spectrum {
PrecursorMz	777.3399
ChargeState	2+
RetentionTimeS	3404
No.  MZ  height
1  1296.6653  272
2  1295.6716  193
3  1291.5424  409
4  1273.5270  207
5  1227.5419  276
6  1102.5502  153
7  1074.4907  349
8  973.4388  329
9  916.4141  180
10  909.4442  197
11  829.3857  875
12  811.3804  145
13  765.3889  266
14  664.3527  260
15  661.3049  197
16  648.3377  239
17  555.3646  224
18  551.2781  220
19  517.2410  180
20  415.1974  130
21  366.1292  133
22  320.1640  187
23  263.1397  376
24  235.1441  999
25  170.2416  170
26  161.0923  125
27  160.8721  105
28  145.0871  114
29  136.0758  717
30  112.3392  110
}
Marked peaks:
517.24  y4
661.30  y6
829.39  y8
415.20  y8^2
916.41  y9
973.44  y10
1074.49  y11
1291.54  y13
263.14  b2
320.16  b3
765.39  y8-CH4SO
811.38  y8-H2O
909.44  y10-CH4SO
1227.54  y13-CH4SO
1273.53  y13-H2O
235.14  a2
136.08  immonium Y
Match: YVGC(+57.02)TGSPAGSHTIM(+15.99)
Confidence: 99%
Molecular formula: C64H100N18O23S2; Calculated monoisotopic mass: 1552.6650 Da; Precursor mass error: +0.1 ppm; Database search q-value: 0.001; Protein match: Cytochrome c oxidase subunit 4, mitochondrial (COX4, P04037); Position in protein: 108-122; Species: Saccharomyces cerevisiae; Measured neutral mass: 1552.665 Da; Residues whose order the peaks leave open: Y1-V2, P8-A9, G10-S11, H12-M15

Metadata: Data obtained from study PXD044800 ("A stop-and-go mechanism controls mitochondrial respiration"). Sample origin: Saccharomyces cerevisiae. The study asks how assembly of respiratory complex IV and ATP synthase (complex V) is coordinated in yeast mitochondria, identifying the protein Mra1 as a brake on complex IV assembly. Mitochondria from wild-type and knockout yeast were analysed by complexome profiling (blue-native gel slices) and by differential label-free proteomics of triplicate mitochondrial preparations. Sample conditions: material: mitochondria. Proteins were proteolysed with trypsin. Data were collected on Orbitrap Exploris 480.